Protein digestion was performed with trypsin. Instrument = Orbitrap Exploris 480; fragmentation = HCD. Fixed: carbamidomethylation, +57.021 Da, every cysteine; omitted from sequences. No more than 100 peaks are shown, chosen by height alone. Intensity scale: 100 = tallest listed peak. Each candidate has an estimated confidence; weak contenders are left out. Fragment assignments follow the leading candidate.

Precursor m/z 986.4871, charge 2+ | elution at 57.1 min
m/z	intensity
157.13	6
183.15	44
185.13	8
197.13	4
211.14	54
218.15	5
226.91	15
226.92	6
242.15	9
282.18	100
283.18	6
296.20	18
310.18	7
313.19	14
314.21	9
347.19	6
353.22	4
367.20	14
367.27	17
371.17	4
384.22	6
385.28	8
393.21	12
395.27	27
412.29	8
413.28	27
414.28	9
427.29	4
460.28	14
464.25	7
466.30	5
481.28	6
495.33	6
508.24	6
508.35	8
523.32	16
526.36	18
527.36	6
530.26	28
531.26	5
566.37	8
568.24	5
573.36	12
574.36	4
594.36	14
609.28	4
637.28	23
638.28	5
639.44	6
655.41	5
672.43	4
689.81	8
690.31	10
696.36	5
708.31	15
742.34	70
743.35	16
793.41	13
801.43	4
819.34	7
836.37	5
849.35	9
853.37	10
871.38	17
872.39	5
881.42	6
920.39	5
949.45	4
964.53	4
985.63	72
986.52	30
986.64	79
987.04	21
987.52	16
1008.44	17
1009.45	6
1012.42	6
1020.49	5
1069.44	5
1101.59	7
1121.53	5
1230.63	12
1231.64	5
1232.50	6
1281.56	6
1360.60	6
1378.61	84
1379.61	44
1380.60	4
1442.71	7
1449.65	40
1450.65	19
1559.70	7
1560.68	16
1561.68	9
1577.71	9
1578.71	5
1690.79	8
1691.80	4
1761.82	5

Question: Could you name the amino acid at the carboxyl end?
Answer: K, that is, lysine.

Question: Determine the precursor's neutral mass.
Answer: Mass (neutral) 1970.960 Da, computed as (m/z − 1.00728) × 2.

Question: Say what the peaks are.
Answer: b3 (282.18); y11 (1378.61); y6 (742.34); b2 (211.14); a2 (183.15); y11 M+1 (1379.61); y12 (1449.65); y4 (530.26); b4 (395.27); internal PCLHE (637.28); y12 M+1 (1450.65); y8 (1008.44); y7 (871.38); a4 (367.27); y6 M+1 (743.35); b5 (523.32); y13-17 (1560.68); b6 (594.36); y3 (367.20); internal ALQ (313.19); b11 (1230.63); y11(2+) M+1 (690.31); y7-18 (853.37); y13-17 M+1 (1561.68); y13 (1577.71); internal LQ (242.15); y11(2+) (689.81); y14 (1690.79); a6 (566.37); internal LA (185.13); y2 (310.18); b10 (1101.59); y13-18 (1559.70); b13 (1442.71); b3 M+1 (283.18); internal LA-28 (157.13); internal ALQA (384.22); y8 M+1 (1009.45); y15(2+) (881.42); internal PCLH (508.24); y11-18 (1360.60); y10 (1281.56); a5 (495.33); y15 (1761.82); y9 (1121.53); y7 M+1 (872.39); y4 M+1 (531.26); b11 M+1 (1231.64); y13 M+1 (1578.71); internal PCLHE M+1 (638.28); y14 M+1 (1691.80); b9 (964.53); internal PCL (371.17)

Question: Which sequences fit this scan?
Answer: PLALQAPCLHEPDYGYK (firm, 99%)